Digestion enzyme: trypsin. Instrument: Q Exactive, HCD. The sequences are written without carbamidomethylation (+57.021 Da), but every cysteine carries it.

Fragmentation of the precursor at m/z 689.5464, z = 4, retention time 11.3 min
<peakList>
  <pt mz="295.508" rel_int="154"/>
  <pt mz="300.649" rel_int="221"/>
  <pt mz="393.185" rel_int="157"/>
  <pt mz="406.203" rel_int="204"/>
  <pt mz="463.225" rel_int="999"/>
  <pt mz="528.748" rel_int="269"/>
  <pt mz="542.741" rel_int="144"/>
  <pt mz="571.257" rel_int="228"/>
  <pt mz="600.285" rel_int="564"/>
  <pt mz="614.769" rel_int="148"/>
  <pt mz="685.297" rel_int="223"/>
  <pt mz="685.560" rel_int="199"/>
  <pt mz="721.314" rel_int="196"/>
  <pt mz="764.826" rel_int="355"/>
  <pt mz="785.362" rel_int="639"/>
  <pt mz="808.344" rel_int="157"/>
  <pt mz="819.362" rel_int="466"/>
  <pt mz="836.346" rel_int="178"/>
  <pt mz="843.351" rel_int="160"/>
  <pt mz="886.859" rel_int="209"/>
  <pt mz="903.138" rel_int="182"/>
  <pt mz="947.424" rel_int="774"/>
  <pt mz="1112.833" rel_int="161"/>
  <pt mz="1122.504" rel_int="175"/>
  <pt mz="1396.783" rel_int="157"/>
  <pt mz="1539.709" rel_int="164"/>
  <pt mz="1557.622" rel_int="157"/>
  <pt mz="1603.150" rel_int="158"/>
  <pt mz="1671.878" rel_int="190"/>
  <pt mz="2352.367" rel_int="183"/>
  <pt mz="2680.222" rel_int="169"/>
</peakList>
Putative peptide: SGQSSRSEQHGSSSGSSSSYGQHGSGSR, probability 0.90
Mods: none; Elemental formula: C104H163N41O48; Calculated mass: 2754.1574 Da; Error: -0.3 ppm; Matched intensity: 70%; Bonds covered: 10 of 27; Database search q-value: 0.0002; Taxon: Homo sapiens
Matched peaks:
* 406.203 = y4
* 463.225 = y5
* 600.285 = y6
* 300.649 = y6 2+
* 785.362 = y8
* 393.185 = y8 2+
* 1122.504 = y11
* 836.346 = y18 2+
* 819.362 = b8
* 947.424 = b9
* 542.741 = b10 2+
* 571.257 = b11 2+
* 614.769 = b12 2+
* 721.314 = b15-H2O 2+
* 764.826 = b16-H2O 2+
* 808.344 = b17-H2O 2+
* 685.297 = prec-NH3 4+